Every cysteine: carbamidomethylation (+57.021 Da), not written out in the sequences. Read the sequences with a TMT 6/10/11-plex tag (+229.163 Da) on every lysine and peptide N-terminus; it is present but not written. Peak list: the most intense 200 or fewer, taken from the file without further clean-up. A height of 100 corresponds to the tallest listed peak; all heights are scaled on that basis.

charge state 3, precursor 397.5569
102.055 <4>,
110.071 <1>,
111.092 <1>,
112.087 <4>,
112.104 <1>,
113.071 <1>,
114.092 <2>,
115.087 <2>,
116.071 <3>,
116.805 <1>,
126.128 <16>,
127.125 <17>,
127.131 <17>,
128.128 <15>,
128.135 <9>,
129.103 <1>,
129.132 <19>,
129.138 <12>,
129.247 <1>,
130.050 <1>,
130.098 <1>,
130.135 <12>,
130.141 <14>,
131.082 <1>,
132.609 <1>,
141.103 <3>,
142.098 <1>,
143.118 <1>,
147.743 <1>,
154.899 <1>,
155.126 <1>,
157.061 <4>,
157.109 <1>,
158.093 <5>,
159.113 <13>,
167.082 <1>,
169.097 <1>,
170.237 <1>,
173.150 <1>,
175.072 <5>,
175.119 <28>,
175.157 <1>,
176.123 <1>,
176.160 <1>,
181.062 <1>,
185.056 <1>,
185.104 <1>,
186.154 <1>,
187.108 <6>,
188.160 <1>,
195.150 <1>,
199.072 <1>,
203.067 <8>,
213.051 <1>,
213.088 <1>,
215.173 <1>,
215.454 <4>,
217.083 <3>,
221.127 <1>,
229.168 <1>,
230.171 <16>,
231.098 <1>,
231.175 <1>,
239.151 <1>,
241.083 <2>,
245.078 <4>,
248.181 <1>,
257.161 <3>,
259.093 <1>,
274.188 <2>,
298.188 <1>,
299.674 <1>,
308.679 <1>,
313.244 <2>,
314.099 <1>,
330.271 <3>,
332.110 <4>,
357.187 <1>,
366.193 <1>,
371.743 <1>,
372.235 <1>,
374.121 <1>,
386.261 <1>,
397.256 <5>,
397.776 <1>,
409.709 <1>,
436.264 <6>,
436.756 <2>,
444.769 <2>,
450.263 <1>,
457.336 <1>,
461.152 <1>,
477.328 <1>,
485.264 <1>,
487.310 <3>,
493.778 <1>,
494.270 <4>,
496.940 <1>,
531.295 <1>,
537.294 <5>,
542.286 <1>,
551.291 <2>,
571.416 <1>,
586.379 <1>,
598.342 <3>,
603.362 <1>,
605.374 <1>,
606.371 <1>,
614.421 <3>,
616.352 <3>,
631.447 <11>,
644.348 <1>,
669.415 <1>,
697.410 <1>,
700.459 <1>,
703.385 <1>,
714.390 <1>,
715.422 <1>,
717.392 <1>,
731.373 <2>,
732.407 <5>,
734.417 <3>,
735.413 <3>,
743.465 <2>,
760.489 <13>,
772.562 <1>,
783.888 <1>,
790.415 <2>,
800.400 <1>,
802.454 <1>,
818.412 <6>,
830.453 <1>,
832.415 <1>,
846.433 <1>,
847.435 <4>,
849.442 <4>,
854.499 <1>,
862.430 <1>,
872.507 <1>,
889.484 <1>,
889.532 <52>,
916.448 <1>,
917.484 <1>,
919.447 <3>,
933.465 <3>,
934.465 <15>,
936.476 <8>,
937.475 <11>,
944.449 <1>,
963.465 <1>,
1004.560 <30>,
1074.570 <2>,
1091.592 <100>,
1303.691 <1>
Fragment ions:
175.119,y(1)
274.188,y(2)
616.352,b(4)
731.373,b(5)
818.412,b(6)
917.484,b(7)
157.109,y(1)-H2O
158.093,y(1)-NH3
257.161,y(2)-NH3
598.342,b(4)-H2O
800.400,b(6)-H2O
703.385,a(5)
790.415,a(6)
889.484,a(7)
112.087,imm. R-NH3
230.171,whole tag
126.128,reporter
127.125,reporter
127.131,reporter
128.128,reporter
128.135,reporter
129.132,reporter
129.138,reporter
130.135,reporter
130.141,reporter
176.123,y(1) isotope
231.175,whole tag isotope
Assignment: TDAVDSVVR - fairly high
Modified residues: only the fixed ones
Formula: C47[13C]4H88N13[15N]O18
Calculated mass: 1189.6506 Da
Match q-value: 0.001
From protein: Staphylococcal nuclease domain-containing protein 1 (SND1, Q7KZF4)
Position in protein: 811-819
Order not shown by the fragments: T1-V4

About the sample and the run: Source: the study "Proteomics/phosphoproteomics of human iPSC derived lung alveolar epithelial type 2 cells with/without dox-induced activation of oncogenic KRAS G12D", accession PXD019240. Derived from Homo sapiens. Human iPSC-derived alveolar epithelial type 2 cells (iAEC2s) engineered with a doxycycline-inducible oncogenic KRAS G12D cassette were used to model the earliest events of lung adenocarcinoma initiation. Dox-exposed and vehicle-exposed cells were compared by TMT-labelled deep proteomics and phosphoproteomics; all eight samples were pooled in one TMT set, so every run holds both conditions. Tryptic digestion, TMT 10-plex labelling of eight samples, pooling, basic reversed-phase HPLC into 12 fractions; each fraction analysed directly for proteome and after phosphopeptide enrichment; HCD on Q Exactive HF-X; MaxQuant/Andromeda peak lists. Recorded for this sample: strain: iPSC line with NKX2-1 GFP and SFTPC tdTomato reporters; material: iPSC-derived alveolar epithelial type 2 cells; genotype: doxycycline-inducible KRAS G12D in AAVS1; extract: whole proteome; tmt mix: doxycycline vs vehicle. The digest was prepared with trypsin. The experiment used Q Exactive HF-X as its mass spectrometer. Charge deconvolution was applied to those fragments whose charge was readable.